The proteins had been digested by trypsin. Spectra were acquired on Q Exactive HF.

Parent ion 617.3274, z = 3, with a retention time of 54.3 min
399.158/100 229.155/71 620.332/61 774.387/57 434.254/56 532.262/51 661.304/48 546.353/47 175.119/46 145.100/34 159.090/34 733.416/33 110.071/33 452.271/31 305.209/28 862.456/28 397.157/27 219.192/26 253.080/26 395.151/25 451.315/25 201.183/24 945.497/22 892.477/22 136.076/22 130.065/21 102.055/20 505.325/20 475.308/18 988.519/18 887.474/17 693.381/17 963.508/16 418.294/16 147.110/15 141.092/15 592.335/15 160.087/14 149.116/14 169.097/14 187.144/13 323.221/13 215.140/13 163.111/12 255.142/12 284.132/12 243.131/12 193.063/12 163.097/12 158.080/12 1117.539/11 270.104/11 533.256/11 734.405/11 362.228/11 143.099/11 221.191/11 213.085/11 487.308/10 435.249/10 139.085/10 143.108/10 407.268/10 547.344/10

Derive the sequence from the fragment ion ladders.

The precursor ion at m/z 617.3274 carries charge 3+, so its neutral mass is 1848.960 Da.

y series (read from the C-terminus; start 19.018, water plus a proton):
y1 175.119: +156.101 = R
y ion 532.262: +357.143 = a gap (residues unknown)
y ion 661.304: +129.042 = E
y ion 774.387: +113.083 = L/I
y ion 887.474: +113.087 = L/I
y ion 988.519: +101.045 = T
Final y -> MH+: 861.45 = a gap (residues unknown)

From the N-terminus, the b series, with one proton (1.007) as its origin:
b1 434.254: +433.247 = E with the terminal +304.21
b2 620.332: +186.078 = W
b3 733.416: +113.084 = L/I
b4 862.456: +129.040 = E
b5 963.508: +101.052 = T

The steps fix (+304.21)-EWLETLLE[gap 357.143]R, where a mass stands for residues that they leave open. Leu and Ile weigh the same, so both are written L.

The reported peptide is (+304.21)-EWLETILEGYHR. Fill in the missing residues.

357.143 = GYH (calculated 357.144)
Whole peptide: calculated 1848.968 Da, measured 1848.960.

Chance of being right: 0.99
Assignments:
620.332  b(2)
774.387  y(6)
434.254  b(1)
532.262  y(4)
661.304  y(5)
175.119  y(1)
159.090  Imm-W
733.416  b(3)
110.071  Imm-H
862.456  b(4)
945.497  b(5)-H2O
136.076  Imm-Y
102.055  Imm-E
988.519  y(8)
887.474  y(7)
963.508  b(5)
592.335  a(2)